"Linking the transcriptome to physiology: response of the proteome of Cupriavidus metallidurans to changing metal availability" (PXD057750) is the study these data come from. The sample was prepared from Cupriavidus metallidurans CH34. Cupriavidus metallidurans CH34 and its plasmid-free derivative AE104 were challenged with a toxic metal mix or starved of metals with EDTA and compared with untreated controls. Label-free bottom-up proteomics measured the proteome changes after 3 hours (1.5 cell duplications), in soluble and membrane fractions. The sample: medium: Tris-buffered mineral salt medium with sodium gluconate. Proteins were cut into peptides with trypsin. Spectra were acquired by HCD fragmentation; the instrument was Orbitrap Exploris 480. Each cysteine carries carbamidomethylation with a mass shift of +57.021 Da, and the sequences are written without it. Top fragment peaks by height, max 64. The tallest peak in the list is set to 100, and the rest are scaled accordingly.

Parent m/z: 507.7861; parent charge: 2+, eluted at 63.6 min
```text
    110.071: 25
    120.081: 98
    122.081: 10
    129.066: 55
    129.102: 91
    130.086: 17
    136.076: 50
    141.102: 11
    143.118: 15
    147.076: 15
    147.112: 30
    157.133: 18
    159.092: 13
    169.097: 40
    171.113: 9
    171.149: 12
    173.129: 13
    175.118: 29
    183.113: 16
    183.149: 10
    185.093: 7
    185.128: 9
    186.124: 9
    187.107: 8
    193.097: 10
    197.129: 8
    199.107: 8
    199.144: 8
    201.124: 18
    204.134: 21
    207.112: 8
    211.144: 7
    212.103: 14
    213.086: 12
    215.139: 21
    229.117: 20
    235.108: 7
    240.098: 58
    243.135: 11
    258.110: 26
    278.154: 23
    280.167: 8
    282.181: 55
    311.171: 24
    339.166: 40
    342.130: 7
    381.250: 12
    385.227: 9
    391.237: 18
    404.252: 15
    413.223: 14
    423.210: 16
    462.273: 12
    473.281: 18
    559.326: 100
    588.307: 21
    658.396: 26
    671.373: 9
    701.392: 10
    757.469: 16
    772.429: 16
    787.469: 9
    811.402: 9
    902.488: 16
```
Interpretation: EQVVPALMK, probability 99%
Modifications: none; Chemical formula: C45H79N11O13S; Theoretical neutral mass: 1013.5580 Da; Precursor mass error: -0.3 ppm; Backbone bonds with an ion: 7 of 8; Neutral mass: 1013.558 Da
Assignments:
y5 559.33
y1-H2O 129.10
b2-H2O 240.10
int. PAL 282.18
b3-H2O 339.17
y1 147.11
b2 258.11
y6 658.40
y2 278.15
y3 391.24
y1-NH3 130.09
y7 757.47
int. PALM 413.22
y4 462.27
int. VPAL 381.25
y5(2+) 280.17